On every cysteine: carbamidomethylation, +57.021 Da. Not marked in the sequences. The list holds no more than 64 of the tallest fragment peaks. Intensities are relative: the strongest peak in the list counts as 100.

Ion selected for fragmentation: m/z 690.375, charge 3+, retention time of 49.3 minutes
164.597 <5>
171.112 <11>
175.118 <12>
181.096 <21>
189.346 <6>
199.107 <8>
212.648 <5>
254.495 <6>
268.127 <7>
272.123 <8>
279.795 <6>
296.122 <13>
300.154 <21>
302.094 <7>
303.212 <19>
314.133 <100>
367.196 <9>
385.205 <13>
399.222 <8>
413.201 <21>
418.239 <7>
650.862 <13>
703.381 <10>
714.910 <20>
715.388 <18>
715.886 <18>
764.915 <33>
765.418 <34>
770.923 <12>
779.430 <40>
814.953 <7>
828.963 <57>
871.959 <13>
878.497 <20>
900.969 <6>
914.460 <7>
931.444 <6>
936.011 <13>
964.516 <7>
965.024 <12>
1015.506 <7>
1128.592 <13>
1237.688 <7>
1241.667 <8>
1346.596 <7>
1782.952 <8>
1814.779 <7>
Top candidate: [Acetyl]-VGDVVEAVILTLDREDRK
Confidence: highly likely
Calculated monoisotopic mass: 2068.1164 Da
Share of listed intensity explained: 66%
Backbone bonds with an ion: 9 of 17
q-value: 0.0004
Source protein: 30S ribosomal protein S1 (rpsA, A5FG81)
Residues: 349-366
Organism: Flavobacterium johnsoniae
Order taken from the database: A7-D13, R14-E15, R17-K18
Ions assigned: 314.133 [b3] | 828.963 [y14^2] | 779.430 [y13^2] | 300.154 [internal VEA] | 181.096 [b2-18] | 413.201 [b4] | 714.910 [y12^2] | 878.497 [y15^2] | 303.212 [y2] | 296.122 [b3-18] | 936.011 [y16^2] | 1128.592 [y9-17] | 385.205 [a4] | 965.024 [y17^2 iso1] | 770.923 [y13-17^2] | 171.112 [a2] | 703.381 [y5] | 199.107 [b2] | 399.222 [internal VVEA] | 272.123 [internal GDV] | 1015.506 [y8-17] | 418.239 [y3] | 914.460 [y7-17] | 964.516 [y17^2]

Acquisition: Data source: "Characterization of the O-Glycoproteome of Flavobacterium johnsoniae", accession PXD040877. In terms of species, the sample is from Flavobacterium johnsoniae UW101. Sample conditions: strain: UW101; material: soluble fraction; extract: SDS-PAGE gel bands, trypsin digest. Cleaved with trypsin. Instrument of acquisition: Orbitrap Fusion Lumos.